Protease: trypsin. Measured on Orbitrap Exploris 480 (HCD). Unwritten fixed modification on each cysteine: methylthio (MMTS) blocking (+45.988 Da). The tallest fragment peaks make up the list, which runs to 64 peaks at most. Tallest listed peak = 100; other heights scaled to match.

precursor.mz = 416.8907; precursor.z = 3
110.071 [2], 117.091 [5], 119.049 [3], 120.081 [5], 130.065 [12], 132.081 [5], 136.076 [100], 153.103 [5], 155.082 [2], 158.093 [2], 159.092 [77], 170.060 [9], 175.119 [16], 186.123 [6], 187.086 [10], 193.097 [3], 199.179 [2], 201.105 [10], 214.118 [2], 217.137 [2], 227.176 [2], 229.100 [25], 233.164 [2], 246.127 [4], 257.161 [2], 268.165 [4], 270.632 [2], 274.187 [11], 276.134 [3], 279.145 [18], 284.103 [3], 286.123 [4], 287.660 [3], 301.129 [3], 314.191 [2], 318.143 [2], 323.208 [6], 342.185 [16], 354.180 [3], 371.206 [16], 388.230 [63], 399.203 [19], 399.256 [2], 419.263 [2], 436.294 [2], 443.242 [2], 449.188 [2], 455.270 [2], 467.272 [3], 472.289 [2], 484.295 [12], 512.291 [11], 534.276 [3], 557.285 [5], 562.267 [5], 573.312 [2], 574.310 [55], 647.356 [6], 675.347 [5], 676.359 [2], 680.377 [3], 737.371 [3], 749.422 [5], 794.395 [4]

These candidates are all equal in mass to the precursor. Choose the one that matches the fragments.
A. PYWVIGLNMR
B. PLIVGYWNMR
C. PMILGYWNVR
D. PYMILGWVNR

C - PMILGYWNVR.

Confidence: 99%
Fragment ions:
- 136.08: immonium Y
- 158.09: y1-NH3
- 159.09: immonium W
- 175.12: y1
- 186.12: int(NV-CO)
- 199.18: int(IL-CO)
- 201.11: a2
- 214.12: int(NV)
- 227.18: int(IL)
- 229.10: b2
- 257.16: y2-NH3
- 274.19: y2
- 279.15: y4-NH3++
- 287.66: y4++
- 301.13: int(WN)
- 314.19: a3
- 342.19: b3
- 371.21: y3-NH3
- 388.23: y3
- 455.27: b4
- 484.30: a5
- 512.29: b5
- 557.29: y4-NH3
- 574.31: y4
- 647.36: a6
- 675.35: b6
- 737.37: y5
- 794.40: y6